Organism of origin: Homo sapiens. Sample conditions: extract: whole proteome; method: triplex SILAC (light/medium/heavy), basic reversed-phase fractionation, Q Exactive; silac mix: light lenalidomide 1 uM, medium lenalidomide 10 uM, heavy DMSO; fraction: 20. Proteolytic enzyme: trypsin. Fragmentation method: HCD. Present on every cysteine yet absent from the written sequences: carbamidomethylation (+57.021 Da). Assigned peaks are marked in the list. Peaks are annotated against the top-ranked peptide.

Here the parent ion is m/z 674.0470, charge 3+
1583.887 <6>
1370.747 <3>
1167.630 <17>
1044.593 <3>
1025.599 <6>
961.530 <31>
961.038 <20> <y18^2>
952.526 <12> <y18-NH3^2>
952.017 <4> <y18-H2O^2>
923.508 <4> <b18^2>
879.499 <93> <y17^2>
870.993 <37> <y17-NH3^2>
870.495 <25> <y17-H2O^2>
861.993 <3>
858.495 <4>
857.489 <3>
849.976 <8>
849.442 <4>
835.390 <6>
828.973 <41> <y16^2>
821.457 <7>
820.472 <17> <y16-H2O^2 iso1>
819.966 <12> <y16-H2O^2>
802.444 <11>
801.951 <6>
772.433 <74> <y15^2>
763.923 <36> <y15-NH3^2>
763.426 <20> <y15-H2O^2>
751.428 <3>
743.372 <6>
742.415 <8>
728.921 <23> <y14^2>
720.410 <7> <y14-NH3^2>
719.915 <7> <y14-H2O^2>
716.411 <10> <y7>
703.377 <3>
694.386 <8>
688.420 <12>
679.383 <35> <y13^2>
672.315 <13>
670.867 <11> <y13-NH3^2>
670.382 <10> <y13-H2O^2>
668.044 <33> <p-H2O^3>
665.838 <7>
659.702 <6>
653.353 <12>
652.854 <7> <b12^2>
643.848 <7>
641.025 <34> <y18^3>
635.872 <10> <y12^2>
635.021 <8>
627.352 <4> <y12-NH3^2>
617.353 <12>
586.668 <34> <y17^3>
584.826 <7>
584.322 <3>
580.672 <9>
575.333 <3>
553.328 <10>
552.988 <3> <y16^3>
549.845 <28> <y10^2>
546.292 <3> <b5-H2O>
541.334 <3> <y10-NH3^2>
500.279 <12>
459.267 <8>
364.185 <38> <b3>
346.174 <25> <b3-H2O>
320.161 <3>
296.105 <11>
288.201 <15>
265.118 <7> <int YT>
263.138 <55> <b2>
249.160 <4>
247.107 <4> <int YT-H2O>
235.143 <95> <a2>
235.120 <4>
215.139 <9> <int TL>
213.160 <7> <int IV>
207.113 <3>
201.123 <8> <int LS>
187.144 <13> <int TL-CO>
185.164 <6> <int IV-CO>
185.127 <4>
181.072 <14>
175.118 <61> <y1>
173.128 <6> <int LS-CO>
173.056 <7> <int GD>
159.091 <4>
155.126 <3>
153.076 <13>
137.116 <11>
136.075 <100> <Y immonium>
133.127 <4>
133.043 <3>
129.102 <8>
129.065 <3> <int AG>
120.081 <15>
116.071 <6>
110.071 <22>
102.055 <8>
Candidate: VYTLSVSGDRLIVGTAGRR, 99%
Modifications: none
Chemical formula: C87H150N28O27
Calculated mass: 2019.1225 Da
Precursor error: -1.7 ppm
Matched intensity: 72%
Bond coverage: 10 of 18
Taxon: Homo sapiens
Precursor neutral mass: 2019.119 Da